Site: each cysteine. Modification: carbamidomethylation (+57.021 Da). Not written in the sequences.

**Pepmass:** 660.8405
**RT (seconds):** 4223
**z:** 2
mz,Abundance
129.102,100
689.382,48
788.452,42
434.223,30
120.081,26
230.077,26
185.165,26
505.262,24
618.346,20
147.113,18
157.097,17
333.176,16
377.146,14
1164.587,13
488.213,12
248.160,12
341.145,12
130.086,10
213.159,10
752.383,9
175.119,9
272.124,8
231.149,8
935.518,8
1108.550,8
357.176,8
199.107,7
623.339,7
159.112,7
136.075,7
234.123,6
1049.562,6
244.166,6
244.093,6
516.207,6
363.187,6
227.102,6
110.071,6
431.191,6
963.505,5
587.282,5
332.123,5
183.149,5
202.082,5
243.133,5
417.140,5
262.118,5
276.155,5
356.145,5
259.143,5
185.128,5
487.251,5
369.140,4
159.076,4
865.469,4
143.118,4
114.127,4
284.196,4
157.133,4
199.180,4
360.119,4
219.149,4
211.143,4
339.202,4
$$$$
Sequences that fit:
- (carb)-VENFVALATGEK [0.99]
Modified residues: carbamylation on the N-terminus
Calculated monoisotopic mass: 1319.6721 Da
Share of listed intensity explained: 52%
Bonds covered: 10 of 11
Organism: Homo sapiens
Precursor neutral mass: 1319.666 Da
Order not shown by the fragments: V1-E2
Fragment assignments:
- y(1)-H2O, 129.102
- y(7), 689.382
- y(8), 788.452
- y(4), 434.223
- F immonium, 120.081
- y(5), 505.262
- y(6), 618.346
- y(1), 147.113
- y(3), 333.176
- y(1)-NH3, 130.086
- b(2), 272.124
- y(9), 935.518
- y(10), 1049.562
- b(4)-NH3, 516.207
- y(2), 276.155
- y(5)-H2O, 487.251
- b(3)-NH3, 369.140
- VAL internal, 284.196

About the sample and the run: Organism: Homo sapiens. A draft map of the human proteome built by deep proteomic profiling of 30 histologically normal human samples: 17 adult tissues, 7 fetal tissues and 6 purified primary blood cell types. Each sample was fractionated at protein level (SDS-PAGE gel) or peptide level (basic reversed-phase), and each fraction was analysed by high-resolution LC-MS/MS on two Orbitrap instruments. Sample conditions: clinical group: histologically normal; time: adult; material: liver; extract: basic reversed-phase peptide fractionation; method: basic reversed-phase fractionation, LTQ Orbitrap Elite; fraction: 21. Acquired with HCD fragmentation.